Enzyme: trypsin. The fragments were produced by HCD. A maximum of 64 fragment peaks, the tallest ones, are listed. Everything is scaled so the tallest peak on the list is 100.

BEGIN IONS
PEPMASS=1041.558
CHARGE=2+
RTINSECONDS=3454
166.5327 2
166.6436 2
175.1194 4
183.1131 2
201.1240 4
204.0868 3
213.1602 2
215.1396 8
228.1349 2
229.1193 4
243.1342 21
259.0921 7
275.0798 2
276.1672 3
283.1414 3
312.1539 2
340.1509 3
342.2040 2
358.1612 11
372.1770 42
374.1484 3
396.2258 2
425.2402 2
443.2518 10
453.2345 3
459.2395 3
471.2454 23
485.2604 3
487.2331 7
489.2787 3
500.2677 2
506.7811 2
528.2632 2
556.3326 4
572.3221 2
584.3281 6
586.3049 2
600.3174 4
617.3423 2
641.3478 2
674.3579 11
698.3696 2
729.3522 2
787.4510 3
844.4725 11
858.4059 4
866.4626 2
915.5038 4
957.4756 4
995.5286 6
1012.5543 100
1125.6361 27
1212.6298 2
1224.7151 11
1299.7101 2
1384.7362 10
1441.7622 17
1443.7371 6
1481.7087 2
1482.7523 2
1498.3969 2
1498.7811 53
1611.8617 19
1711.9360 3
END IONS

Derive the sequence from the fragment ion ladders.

The uncharged mass of the precursor at m/z 1041.558 (2+) is 2081.101 Da.

y ladder from the C-terminus, baseline water + proton = 19.018:
y1 175.1194: +156.1016 = R
y2 276.1672: +101.0478 = T
y4 489.2787: +213.1115 = a gap, perhaps G + R, or N + V
y5 617.3423: +128.0636 = Q
y6 674.3579: +57.0156 = G
y7 787.4510: +113.0931 = L/I
y8 844.4725: +57.0215 = G
y9 915.5038: +71.0313 = A
y10 1012.5543: +97.0505 = P
y11 1125.6361: +113.0818 = L/I
y12 1224.7151: +99.0790 = V
y13 1384.7362: +160.0211 = C(+57.02)
y14 1441.7622: +57.0260 = G
y15 1498.7811: +57.0189 = G
y16 1611.8617: +113.0806 = L/I
Subtracting the last y ion from MH+: 470.25 = a gap, left open

b ladder (N-terminus first), start = proton (1.007):
b2 243.1342: +242.1269 = a gap, perhaps E + L/I, or K + N
b3 372.1770: +129.0428 = E
b4 471.2454: +99.0684 = V
b5 584.3281: +113.0827 = L/I
b6 641.3478: +57.0197 = G
b7 698.3696: +57.0218 = G
b8 858.4059: +160.0363 = C(+57.02)
b9 957.4756: +99.0697 = V

What the steps support is <gap 242.1269>EVLGGC(+57.02)VLPAGLGQ<gap 213.1115>TR; they leave the rest open. Each L may be isoleucine.

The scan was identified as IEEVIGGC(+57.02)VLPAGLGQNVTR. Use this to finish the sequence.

242.1269 Da is IE, whose residues add up to 242.127.
213.1115 Da is NV, whose residues add up to 213.111.
Its calculated mass is 2081.094 Da, and the precursor gives 2081.101.

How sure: 99%
Interpreted peaks: 1012.55 is y10 | 1498.78 is y15 | 372.18 is b3 | 1125.64 is y11 | 471.25 is b4 | 243.13 is b2 | 1611.86 is y16 | 1441.76 is y14 | 358.16 is internal EEV | 674.36 is y6 | 1224.72 is y12 | 844.47 is y8 | 443.25 is a4 | 1384.74 is y13 | 215.14 is a2 | 259.09 is internal EE | 995.53 is y10-NH3 | 584.33 is b5 | 600.32 is y5-NH3 | 858.41 is b8 | 957.48 is b9 | 229.12 is internal EV | 201.12 is internal VT | 915.50 is y9 | 556.33 is a5 | 175.12 is y1 | 340.15 is internal EEV-H2O | 453.23 is b4-H2O | 374.15 is internal GGC(+57.02)V | 276.17 is y2 | 787.45 is y7 | 489.28 is y4 | 213.16 is internal VI | 617.34 is y5 | 228.13 is internal IGG | 506.78 is y10^2 | 698.37 is b7 | 275.08 is internal GGC(+57.02) | 183.11 is internal VT-H2O | 342.20 is internal EVI | 641.35 is b6 | 396.23 is internal PAGLG